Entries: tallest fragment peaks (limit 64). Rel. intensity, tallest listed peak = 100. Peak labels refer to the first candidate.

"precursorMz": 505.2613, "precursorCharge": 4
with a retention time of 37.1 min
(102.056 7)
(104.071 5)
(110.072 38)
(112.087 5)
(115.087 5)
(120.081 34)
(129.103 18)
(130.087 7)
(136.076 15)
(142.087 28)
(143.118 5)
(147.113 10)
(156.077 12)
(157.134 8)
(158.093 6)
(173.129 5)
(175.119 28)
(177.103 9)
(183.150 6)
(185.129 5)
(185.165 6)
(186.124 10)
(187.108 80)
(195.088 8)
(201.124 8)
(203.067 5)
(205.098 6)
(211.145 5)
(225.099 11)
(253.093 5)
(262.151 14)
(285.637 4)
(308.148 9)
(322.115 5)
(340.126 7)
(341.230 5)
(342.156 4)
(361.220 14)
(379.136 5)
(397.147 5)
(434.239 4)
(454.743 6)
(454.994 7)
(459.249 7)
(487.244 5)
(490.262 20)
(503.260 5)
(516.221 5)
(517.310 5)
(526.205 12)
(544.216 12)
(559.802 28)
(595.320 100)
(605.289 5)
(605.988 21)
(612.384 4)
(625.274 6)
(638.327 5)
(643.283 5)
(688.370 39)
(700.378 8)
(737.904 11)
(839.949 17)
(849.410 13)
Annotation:
  175.119 y(1) +R
  262.151 y(2) +S
  361.220 y(3) +V
  490.262 y(4) +E
  605.289 y(5) +D
  849.410 y(7) +PF
  503.260 y(8)++ +R
  559.802 y(9)++ +L
  595.320 y(10)++ +A
  688.370 y(11)++ +K(cm)
  459.249 y(11)+++
  737.904 y(12)++ +V
  839.949 y(14)++ +GF
  605.988 y(15)+++ +H
  454.743 y(15)++++
  203.067 b(2) +SD
  340.126 b(3) +H
  397.147 b(4) +G
  544.216 b(5) +F
  643.283 b(6) +V
  158.093 y(1)-NH3
  322.115 b(3)-H2O
  379.136 b(4)-H2O
  526.205 b(5)-H2O
  625.274 b(6)-H2O
  516.221 a(5)
  157.134 internal AL-CO
  177.103 internal GF-CO
  185.129 internal AL
  187.108 internal VS
  195.088 internal HG
  205.098 internal GF
  225.099 internal DH-CO
  253.093 internal DH
  341.230 internal ALR
  342.156 internal HGF
  102.056 E immonium
  110.072 H immonium
  112.087 R-NH3 immonium
  120.081 F immonium
  454.994 y(15)++++ M+1
Peptide candidates: {"SDHGFVK(cm)ALRPFDEVSR": "favoured"}

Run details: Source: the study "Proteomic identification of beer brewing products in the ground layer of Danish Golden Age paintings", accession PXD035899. Conditions of this sample: material: painting ground layer (canvas). Peptides were produced with trypsin as the protease. Mass spectrometer Q Exactive HF, fragmentation HCD.